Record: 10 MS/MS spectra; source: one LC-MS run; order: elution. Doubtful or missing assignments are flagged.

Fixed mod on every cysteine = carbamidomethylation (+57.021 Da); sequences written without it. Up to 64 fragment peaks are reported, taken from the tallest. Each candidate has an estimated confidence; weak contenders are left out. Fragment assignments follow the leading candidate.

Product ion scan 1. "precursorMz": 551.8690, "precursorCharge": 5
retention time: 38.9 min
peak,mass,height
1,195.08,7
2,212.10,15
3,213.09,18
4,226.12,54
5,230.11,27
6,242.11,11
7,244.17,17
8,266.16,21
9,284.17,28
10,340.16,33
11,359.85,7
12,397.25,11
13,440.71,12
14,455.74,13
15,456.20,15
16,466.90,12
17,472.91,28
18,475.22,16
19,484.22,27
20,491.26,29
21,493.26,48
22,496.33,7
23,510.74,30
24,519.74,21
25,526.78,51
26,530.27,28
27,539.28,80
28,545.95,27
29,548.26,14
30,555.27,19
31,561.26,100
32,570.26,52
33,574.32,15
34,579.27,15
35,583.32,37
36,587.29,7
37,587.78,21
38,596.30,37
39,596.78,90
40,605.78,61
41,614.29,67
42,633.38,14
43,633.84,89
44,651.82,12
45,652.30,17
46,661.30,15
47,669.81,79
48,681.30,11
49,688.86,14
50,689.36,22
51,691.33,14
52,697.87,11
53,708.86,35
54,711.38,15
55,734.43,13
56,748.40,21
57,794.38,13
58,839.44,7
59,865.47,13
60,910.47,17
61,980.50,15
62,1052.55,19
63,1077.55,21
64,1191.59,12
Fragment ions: 284.17 y2+ +HK, 397.25 y3+ +I, 496.33 y4+ +V, 633.38 y5+ +H, 734.43 y6+ +T, 865.47 y7+ +M, 980.50 y8+ +D, 1077.55 y9+ +P, 539.28 y9++, 359.85 y9+++, 1191.59 y10+ +N, 596.30 y10++, 708.86 y12++ +PQ, 472.91 y12+++, 456.20 b4+, 555.27 b5+ +V, 440.71 b8++ +STH, 484.22 b9++ +S, 519.74 b10++ +A, 570.26 b11++ +T, 605.78 b12++ +A, 669.81 b13++ +Q, 266.16 y2-H2O+, 530.27 y9-H2O++, 587.29 y10-H2O++, 587.78 y10-NH3++, 651.82 y11-NH3++, 510.74 b10-H2O++, 561.26 b11-H2O++, 596.78 b12-H2O++, 661.30 b13-NH3++, 548.26 precursor-NH3^5, 212.10 int NP, 213.09 int PD, 226.12 int QP, 340.16 int PQN, 681.30 int PDMTHV
Top hit: GNFHVSTHSATAQPQNPDMTHVIHK as its M+1 isotope (fairly high)
Modified residues: none
Bond coverage: 17 of 24
Observed mass: 2754.309 Da (M+1 peak)

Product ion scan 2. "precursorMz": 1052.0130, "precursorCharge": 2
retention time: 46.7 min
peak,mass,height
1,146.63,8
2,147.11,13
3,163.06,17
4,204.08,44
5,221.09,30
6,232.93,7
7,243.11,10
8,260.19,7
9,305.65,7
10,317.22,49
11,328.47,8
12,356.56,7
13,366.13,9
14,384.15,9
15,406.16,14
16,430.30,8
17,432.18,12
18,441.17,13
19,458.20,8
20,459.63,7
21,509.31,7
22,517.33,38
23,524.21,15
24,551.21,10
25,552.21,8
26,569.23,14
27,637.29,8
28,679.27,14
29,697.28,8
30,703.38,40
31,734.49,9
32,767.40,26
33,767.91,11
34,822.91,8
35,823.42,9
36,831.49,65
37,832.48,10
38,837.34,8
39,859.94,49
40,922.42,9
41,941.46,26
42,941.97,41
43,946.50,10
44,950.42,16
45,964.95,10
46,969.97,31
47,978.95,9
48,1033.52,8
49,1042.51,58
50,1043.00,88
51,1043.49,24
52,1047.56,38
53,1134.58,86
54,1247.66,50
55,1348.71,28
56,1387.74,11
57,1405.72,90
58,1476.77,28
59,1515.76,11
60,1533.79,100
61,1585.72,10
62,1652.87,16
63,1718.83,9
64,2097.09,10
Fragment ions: 147.11 y1+ +K, 260.19 y2+ +I, 317.22 y3+ +G, 430.30 y4+ +L, 517.33 y5+ +S, 703.38 y7+ +GE, 946.50 y9+ +DK, 1047.56 y10+ +T, 1134.58 y11+ +S, 1247.66 y12+ +L, 1348.71 y13+ +T, 1405.72 y14+ +G, 1476.77 y15+ +A, 1533.79 y16+ +G, 767.40 y16++, 859.94 y18++ +GQ, 941.46 y19++ +Y, 969.97 y20++ +G, 221.09 b2+ +YG, 384.15 b3+ +Y, 441.17 b4+ +G, 569.23 b5+ +Q, 697.28 b7+ +GA, 1387.74 y14-H2O+, 1515.76 y16-H2O+, 822.91 y17-NH3++, 366.13 b3-H2O+, 551.21 b5-H2O+, 552.21 b5-NH3+, 679.27 b7-H2O+, 837.34 b9-H2O+, 950.42 b10-H2O+, 1042.51 precursor-H2O++, 1043.00 precursor-NH3++, 243.11 int GQG, 406.16 int GYGQ, 823.42 y17-NH3++ 13C
Top hit: YGYGQGAGTLSTDKGESLGIK as its M+1 isotope (fairly high)
Modified residues: none
Bond coverage: 18 of 20
Observed mass: 2102.011 Da (M+1 peak)

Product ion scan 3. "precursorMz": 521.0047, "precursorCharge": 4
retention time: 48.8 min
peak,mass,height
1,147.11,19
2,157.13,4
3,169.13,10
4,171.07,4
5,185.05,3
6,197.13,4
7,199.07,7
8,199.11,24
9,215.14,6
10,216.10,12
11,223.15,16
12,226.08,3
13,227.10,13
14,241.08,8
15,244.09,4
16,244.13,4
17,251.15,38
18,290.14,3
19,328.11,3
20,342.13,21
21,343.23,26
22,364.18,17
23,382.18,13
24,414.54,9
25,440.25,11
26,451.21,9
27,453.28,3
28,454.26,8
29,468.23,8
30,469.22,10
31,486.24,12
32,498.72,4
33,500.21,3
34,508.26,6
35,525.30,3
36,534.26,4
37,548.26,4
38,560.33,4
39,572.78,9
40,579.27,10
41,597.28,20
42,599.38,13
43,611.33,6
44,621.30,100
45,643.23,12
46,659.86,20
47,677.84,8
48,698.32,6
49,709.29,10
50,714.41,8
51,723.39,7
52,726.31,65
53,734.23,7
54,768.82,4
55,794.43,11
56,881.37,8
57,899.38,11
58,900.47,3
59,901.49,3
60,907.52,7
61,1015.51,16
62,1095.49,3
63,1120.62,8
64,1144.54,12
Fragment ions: 147.11 y1+ +K, 343.23 y3+ +PV, 599.38 y5+ +KQ, 714.41 y6+ +D, 900.47 y7+ +W, 1015.51 y8+ +D, 508.26 y8++, 1144.54 y9+ +E, 572.78 y9++, 621.30 y10++ +P, 414.54 y10+++, 677.84 y11++ +L, 251.15 b2+ +HL, 382.18 b3+ +M, 469.22 b4+ +S, 597.28 b5+ +Q, 726.31 b6+ +E, 453.28 y4-H2O+, 454.26 y4-NH3+, 364.18 b3-H2O+, 451.21 b4-H2O+, 579.27 b5-H2O+, 290.14 b5-H2O++, 709.29 b6-NH3+, 223.15 a2+, 698.32 a6+, 169.13 int PV-CO, 197.13 int PV, 199.11 int PE-CO, 216.10 int SQ, 227.10 int PE, 244.13 int DK, 342.13 int PED, 643.23 int PEDWD
Top hit: HLMSQELPEDWDKQPVK as its M+1 isotope (fairly high)
Modified residues: none
Bond coverage: 13 of 16
Observed mass: 2079.990 Da (M+1 peak)

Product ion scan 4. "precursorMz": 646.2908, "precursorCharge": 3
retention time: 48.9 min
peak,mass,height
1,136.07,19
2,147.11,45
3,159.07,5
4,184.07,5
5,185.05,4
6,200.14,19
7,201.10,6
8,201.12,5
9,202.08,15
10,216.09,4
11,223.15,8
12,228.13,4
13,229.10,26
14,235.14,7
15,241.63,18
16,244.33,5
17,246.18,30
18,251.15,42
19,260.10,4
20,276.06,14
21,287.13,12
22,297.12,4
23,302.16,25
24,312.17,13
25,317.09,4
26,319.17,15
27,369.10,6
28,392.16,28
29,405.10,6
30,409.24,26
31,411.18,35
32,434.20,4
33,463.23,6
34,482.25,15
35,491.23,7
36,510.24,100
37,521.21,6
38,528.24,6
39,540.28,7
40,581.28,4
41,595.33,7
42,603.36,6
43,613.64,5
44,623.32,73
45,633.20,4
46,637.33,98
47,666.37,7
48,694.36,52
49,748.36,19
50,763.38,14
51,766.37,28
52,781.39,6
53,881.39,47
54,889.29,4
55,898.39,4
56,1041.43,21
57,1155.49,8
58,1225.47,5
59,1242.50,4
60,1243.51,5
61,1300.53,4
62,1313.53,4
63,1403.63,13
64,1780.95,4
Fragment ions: 147.11 y1+ +K, 246.18 y2+ +V, 409.24 y3+ +Y, 540.28 y4+ +M, 637.33 y5+ +P, 319.17 y5++, 766.37 y6+ +E, 881.39 y7+ +D, 1041.43 y8+ +C, 521.21 y8++, 1242.50 y10+ +SN, 1313.53 y11+ +A, 251.15 b2+ +HL, 411.18 b3+ +C, 510.24 b4+ +V, 623.32 b5+ +L, 312.17 b5++, 694.36 b6+ +A, 781.39 b7+ +S, 528.24 b9++ +NC, 748.36 y6-H2O+, 1225.47 y10-NH3+, 763.38 b7-H2O+, 223.15 a2+, 482.25 a4+, 595.33 a5+, 666.37 a6+, 159.07 int AS, 184.07 int SN-H2O, 201.10 int PM-CO, 202.08 int SN, 229.10 int PM, 260.10 int CV, 276.06 int CD, 392.16 int PMY, 405.10 int CDE, 491.23 int PMYV, 136.07 imm. Y, 1243.51 y10+ 13C
Top hit: HLCVLASNCDEPMYVK as its M+1 isotope (fairly high)
Modified residues: only the fixed ones
Bond coverage: 14 of 15
Observed mass: 1935.851 Da (M+1 peak)

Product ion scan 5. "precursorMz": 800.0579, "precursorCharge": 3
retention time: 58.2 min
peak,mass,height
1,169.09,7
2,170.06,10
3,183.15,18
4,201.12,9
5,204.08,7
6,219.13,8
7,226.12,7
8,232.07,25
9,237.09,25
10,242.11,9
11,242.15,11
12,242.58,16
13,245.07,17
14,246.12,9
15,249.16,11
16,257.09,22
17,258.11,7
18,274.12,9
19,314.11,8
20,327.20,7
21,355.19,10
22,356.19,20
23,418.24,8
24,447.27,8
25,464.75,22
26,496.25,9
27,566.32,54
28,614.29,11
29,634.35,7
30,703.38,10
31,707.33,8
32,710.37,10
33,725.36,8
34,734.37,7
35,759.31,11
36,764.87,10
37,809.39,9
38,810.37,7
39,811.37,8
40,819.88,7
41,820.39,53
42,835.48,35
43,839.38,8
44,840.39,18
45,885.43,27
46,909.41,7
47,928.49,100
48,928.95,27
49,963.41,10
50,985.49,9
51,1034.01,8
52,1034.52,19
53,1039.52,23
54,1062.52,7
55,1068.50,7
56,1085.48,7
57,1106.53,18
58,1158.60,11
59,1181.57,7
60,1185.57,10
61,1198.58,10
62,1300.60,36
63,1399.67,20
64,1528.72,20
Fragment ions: 219.13 y2+ +VT, 356.19 y3+ +H, 566.32 y5+ +PL, 703.38 y6+ +H, 928.49 y8+ +PQ, 464.75 y8++, 1300.60 y11+ +DEQ, 1399.67 y12+ +V, 1528.72 y13+ +E, 764.87 y13++, 885.43 y15++ +LQ, 928.95 y16++ +S, 985.49 y17++ +L, 1034.01 y18++ +P, 1062.52 y19++ +G, 274.12 b2+ +WS, 201.12 y2-H2O+, 1039.52 y9-NH3+, 819.88 y14-H2O++, 246.12 a2+, 226.12 int QP, 242.11 int SGP, 242.15 int LQ, 245.07 int DE, 258.11 int QE, 355.19 int SGPL, 447.27 int PLHV, 820.39 y14-H2O++ 13C, 1034.52 y18++ 13C
Top hit: WSGPLSLQEVDEQPQHPLHVT as its M+1 isotope (fairly high)
Modified residues: none
Bond coverage: 13 of 20
Observed mass: 2397.152 Da (M+1 peak)

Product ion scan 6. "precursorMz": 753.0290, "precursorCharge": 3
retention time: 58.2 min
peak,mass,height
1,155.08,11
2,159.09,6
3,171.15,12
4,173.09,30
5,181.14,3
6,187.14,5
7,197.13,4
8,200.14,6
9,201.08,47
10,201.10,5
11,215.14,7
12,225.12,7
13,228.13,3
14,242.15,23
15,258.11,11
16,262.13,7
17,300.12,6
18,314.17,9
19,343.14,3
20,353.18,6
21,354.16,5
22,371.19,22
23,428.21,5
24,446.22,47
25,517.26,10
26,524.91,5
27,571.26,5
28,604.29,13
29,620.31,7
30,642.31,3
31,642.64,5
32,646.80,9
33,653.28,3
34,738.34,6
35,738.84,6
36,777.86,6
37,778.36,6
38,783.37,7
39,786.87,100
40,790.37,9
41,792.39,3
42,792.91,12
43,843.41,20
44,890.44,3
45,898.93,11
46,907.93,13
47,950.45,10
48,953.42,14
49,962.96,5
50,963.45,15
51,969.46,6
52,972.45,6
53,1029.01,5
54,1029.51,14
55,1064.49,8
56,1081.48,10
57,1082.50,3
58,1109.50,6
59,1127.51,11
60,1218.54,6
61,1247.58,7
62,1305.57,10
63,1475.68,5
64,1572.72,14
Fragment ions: 262.13 y2+ +DK, 446.22 y4+ +PS, 517.26 y5+ +A, 604.29 y6+ +S, 790.37 y7+ +W, 953.42 y8+ +Y, 1081.48 y9+ +Q, 1218.54 y10+ +H, 1305.57 y11+ +S, 653.28 y11++, 1475.68 y13+ +GL, 738.34 y13++, 1572.72 y14+ +P, 786.87 y14++, 843.41 y15++ +L, 907.93 y16++ +E, 201.08 b2+ +AE, 314.17 b3+ +L, 571.26 b5+ +QE, 428.21 y4-H2O+, 777.86 y14-H2O++, 778.36 y14-NH3++, 898.93 y16-H2O++, 962.96 y17-H2O++, 963.45 y17-NH3++, 173.09 a2+, 155.08 int PG, 242.15 int LQ, 258.11 int QE, 300.12 int PSD, 353.18 int ELQ-H2O, 371.19 int ELQ, 620.31 int PGLSHQ, 159.09 imm. W, 738.84 y13++ 13C
Top hit: AELQELPGLSHQYWSAPSDK as its M+1 isotope (medium) or AELQ(+0.98)ELPGLSHQYWSAPSDK (very low)
The 1 Da shift has two readings: isotope or deamidation.
Observed mass: 2256.065 Da (M+1 peak)

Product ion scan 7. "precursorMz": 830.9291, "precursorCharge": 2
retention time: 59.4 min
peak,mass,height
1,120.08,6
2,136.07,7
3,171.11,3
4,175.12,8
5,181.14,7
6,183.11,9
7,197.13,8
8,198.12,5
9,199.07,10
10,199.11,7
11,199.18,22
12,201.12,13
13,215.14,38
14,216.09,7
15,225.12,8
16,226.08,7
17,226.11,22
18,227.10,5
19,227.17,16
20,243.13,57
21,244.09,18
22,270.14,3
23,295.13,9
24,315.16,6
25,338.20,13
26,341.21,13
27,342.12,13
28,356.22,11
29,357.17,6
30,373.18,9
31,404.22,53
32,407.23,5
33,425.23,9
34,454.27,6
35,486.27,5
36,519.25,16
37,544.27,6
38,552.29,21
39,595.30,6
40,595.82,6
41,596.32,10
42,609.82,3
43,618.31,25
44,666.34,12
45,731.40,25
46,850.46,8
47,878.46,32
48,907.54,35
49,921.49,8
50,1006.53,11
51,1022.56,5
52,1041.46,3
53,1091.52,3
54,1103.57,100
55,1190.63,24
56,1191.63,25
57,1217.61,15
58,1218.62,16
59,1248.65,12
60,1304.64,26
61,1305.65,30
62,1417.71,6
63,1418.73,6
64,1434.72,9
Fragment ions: 175.12 y1+ +R, 404.22 y4+ +GAT, 519.25 y5+ +D, 618.31 y6+ +V, 731.40 y7+ +I, 878.46 y8+ +F, 1006.53 y9+ +Q, 1103.57 y10+ +P, 552.29 y10++, 1217.61 y11+ +N, 1304.64 y12+ +S, 243.13 b2+ +EL, 356.22 b3+ +L, 225.12 b2-H2O+, 338.20 b3-H2O+, 425.23 b4-H2O+, 215.14 a2+, 183.11 int LS-H2O, 198.12 int PQ-CO, 199.18 int LL-CO, 201.12 int LS, 226.11 int PQ, 227.17 int LL, 244.09 int DGA, 315.16 int LSN, 373.18 int PQF, 486.27 int PQFI, 120.08 imm. F, 1218.62 y11+ 13C, 1305.65 y12+ 13C
Top hit: ELLSNPQFIVDGATR as its M+1 isotope (fairly high)
Modified residues: none
Bond coverage: 11 of 14
Observed mass: 1659.844 Da (M+1 peak)

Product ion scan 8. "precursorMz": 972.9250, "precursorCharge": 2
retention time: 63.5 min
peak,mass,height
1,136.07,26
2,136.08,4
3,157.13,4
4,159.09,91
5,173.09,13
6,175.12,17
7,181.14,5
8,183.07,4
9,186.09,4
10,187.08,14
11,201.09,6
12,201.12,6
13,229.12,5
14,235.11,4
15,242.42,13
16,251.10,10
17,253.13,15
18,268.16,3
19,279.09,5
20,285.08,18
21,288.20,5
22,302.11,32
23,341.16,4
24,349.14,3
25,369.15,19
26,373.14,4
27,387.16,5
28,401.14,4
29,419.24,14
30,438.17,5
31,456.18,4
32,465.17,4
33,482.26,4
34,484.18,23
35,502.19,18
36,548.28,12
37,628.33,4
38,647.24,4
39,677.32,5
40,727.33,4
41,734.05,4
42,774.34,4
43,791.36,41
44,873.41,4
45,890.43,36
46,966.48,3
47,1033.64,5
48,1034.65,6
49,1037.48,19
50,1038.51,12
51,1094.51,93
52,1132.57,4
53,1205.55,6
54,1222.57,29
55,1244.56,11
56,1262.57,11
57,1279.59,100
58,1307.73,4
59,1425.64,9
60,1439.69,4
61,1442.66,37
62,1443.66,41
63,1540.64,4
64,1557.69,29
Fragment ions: 175.12 y1+ +R, 288.20 y2+ +I, 419.24 y3+ +M, 548.28 y4+ +E, 677.32 y5+ +E, 791.36 y6+ +N, 890.43 y7+ +V, 1094.51 y9+ +GF, 1222.57 y10+ +Q, 1279.59 y11+ +G, 1442.66 y12+ +Y, 1557.69 y13+ +D, 201.09 b2+ +EA, 387.16 b3+ +W, 502.19 b4+ +D, 774.34 y6-NH3+, 873.41 y7-NH3+, 1205.55 y10-NH3+, 1262.57 y11-NH3+, 1425.64 y12-NH3+, 1540.64 y13-NH3+, 183.07 b2-H2O+, 369.15 b3-H2O+, 484.18 b4-H2O+, 647.24 b5-H2O+, 173.09 a2+, 186.09 int GQ, 251.10 int DY-CO, 279.09 int DY, 302.11 int WD, 349.14 int YGQ, 465.17 int WDY, 136.07 imm. Y, 159.09 imm. W, 1443.66 y12+ 13C
Top hit: EAWDYGQGFVNEEMIR as its M+1 isotope (fairly high)
Modified residues: none
Bond coverage: 13 of 15
Observed mass: 1943.835 Da (M+1 peak)

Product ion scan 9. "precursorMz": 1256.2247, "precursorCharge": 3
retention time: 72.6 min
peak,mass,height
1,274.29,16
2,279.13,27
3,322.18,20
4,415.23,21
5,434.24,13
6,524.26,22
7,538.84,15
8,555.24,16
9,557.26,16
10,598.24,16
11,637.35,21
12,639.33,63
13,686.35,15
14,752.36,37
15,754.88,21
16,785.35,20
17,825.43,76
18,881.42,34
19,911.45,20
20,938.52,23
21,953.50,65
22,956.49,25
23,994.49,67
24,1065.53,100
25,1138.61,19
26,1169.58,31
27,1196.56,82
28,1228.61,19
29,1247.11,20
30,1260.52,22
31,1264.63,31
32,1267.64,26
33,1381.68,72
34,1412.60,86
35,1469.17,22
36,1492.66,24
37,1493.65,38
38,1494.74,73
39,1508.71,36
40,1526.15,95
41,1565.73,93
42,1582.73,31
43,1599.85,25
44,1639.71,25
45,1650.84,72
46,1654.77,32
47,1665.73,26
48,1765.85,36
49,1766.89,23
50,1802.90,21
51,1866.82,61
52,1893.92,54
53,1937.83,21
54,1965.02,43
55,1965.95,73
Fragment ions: 322.18 y2+ +FR, 524.26 y4+ +AM, 637.35 y5+ +L, 752.36 y6+ +D, 881.42 y7+ +E, 994.49 y8+ +L, 1065.53 y9+ +A, 1196.56 y10+ +M, 1508.71 y13+ +PSQ, 754.88 y13++, 1565.73 y14+ +G, 1866.82 y17+ +GED, 1412.60 y26++, 1469.17 y27++ +L, 1526.15 y28++ +N, 1582.73 y29++ +I, 1639.71 y30++ +N
Top hit: AISESNINLCGSHCGVSIGEDGPSQMALEDLAMFR as its M+1 isotope (low) or AISESN(+0.98)INLCGSHCGVSIGEDGPSQMALEDLAMFR (very low)
The 1 Da shift has two readings: isotope or deamidation.
Observed mass: 3765.652 Da (M+1 peak)

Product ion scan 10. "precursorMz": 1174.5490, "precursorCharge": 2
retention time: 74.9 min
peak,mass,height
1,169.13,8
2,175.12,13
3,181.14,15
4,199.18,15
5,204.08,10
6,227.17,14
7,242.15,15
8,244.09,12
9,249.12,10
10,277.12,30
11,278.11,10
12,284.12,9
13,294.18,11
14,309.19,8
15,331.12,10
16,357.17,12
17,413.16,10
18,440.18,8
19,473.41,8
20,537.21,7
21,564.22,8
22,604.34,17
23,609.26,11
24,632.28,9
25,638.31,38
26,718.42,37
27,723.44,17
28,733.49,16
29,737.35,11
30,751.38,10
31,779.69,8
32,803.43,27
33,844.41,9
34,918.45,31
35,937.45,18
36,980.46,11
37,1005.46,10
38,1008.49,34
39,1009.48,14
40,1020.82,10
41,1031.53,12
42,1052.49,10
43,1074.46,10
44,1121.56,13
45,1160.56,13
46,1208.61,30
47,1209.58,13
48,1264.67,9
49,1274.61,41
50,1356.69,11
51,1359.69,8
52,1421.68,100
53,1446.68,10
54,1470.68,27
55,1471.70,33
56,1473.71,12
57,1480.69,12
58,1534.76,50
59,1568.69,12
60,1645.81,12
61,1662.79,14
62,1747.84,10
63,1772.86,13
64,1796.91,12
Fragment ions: 175.12 y1+ +R, 604.34 y6+, 803.43 y8+ +QA, 918.45 y9+ +D, 1031.53 y10+ +L, 1160.56 y11+ +E, 1274.61 y12+ +N, 1421.68 y13+ +F, 1534.76 y14+ +I, 277.12 b2+ +FE, 440.18 b3+ +Y, 1645.81 y15-NH3+, 249.12 a2+, 357.17 int NEL, 537.21 int YNMQ
Top hit: FEYNMQIFNELDQAGSTLAR as its M+1 isotope (medium) or FEYN(+0.98)MQIFNELDQAGSTLAR (very low)
The 1 Da shift has two readings: isotope or deamidation.
Observed mass: 2347.083 Da (M+1 peak)

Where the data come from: Biological source: Homo sapiens. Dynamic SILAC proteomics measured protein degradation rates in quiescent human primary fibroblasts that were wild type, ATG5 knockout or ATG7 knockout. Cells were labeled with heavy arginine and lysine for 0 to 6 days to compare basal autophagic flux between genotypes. Recorded for this sample: strain: HCA2-hTert; material: primary fibroblasts; genotype: wild type; treatment: heavy SILAC labeling (13C6 Arg, 13C6 Lys); time: 4 days of labeling; medium: SILAC MEM with 15% dialyzed FBS; setting: confluent quiescent culture; fraction: 5. Ions fragmented via HCD.